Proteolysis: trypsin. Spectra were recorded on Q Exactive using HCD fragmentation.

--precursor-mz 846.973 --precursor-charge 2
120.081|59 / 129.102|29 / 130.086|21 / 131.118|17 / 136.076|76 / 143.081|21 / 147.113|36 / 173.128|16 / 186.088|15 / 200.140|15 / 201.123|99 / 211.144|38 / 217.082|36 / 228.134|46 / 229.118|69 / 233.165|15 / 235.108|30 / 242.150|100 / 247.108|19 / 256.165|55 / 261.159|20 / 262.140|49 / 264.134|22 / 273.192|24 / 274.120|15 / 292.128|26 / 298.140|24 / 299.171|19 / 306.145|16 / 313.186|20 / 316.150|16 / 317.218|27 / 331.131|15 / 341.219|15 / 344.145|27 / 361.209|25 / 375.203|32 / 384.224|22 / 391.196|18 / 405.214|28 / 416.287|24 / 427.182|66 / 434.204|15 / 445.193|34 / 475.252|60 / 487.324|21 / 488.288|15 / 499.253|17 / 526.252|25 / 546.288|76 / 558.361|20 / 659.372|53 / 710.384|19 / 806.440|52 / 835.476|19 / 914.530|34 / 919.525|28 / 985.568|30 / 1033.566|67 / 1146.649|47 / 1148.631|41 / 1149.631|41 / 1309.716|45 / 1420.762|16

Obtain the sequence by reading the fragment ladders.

Charge 2+ and m/z 846.973 put the neutral mass of the precursor at 1691.931 Da.

y series, read from the C-terminus, starting from water plus a proton (19.018):
y1 147.113: +128.095 = K
y2 262.140: +115.027 = D
y3 361.209: +99.069 = V
y4 475.252: +114.043 = N
y5 546.288: +71.036 = A
y6 659.372: +113.084 = L/I
y7 806.440: +147.068 = F
y8 919.525: +113.085 = L/I
y9 1033.566: +114.041 = N
y10 1146.649: +113.083 = L/I
y11 1309.716: +163.067 = Y
Intact peptide (MH+) less the final y ion: 383.22 = unidentified residues

Beginning at a proton (1.007), read the b ions from the N-terminus:
b2 143.081: +142.074 = perhaps A + A
b3 256.165: +113.084 = L/I
b4 384.224: +128.059 = Q

These singly charged ions give only part of the sequence: [142.074]LQYLNLFLANVDK. L is written for L/I.

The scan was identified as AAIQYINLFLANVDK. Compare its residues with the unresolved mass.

142.074: AA, 142.074 by calculation
Whole peptide: calculated 1691.925 Da, measured 1691.931.

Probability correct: 99%
Peaks accounted for:
m/z 147.113: y1
m/z 262.140: y2
m/z 361.209: y3
m/z 475.252: y4
m/z 546.288: y5
m/z 659.372: y6
m/z 806.440: y7
m/z 919.525: y8
m/z 1033.566: y9
m/z 1146.649: y10
m/z 1309.716: y11
m/z 143.081: b2
m/z 256.165: b3
m/z 384.224: b4
m/z 129.102: y1-H2O
m/z 130.086: y1-NH3
m/z 710.384: y12-H2O 2+
m/z 299.171: int LAN
m/z 313.186: int AIQ
m/z 341.219: int INL
m/z 375.203: int NLF
m/z 391.196: int YIN
m/z 405.214: int IQY
m/z 488.288: int INLF
m/z 120.081: Imm-F
m/z 136.076: Imm-Y